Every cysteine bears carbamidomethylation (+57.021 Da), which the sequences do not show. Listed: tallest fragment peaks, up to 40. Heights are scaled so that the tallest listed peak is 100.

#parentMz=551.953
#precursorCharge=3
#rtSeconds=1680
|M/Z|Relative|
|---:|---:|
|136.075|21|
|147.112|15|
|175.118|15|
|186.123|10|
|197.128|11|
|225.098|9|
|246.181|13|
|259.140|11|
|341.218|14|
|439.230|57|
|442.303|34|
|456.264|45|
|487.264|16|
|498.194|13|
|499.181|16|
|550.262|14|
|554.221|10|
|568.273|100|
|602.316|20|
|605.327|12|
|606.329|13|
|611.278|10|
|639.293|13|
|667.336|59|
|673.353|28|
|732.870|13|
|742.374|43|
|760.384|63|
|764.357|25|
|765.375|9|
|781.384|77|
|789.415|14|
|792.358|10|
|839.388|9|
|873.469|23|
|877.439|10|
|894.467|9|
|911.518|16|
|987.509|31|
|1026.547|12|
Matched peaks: 175.12 (y1 +R), 439.23 (y3 +YT), 568.27 (y4 +E), 667.34 (y5 +V), 781.38 (y6 +N), 894.47 (y7 +L), 186.12 (b2 +KG), 602.32 (b6), 673.35 (b7 +A), 760.38 (b8 +S), 873.47 (b9 +L), 987.51 (b10 +N), 259.14 (y2-NH3), 550.26 (y4-H2O), 764.36 (y6-NH3), 877.44 (y7-NH3), 742.37 (b8-H2O), 136.08 (imm Y)
Best candidate: KGLSSEASLNVEYTR [almost certain]
Monoisotopic mass: 1652.8370 Da | Matched intensity: 66% | Bond coverage: 9 of 14 | Measured neutral mass: 1652.837 Da | Order taken from the database: K1-G2, L3-E6, Y13-T14

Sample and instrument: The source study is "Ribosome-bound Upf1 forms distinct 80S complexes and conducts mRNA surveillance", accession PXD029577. The sample derives from Saccharomyces cerevisiae. Recorded for this sample: method: Orbitrap Fusion Lumos, C-terminal FLAG tag dataset. The proteins underwent trypsin digestion.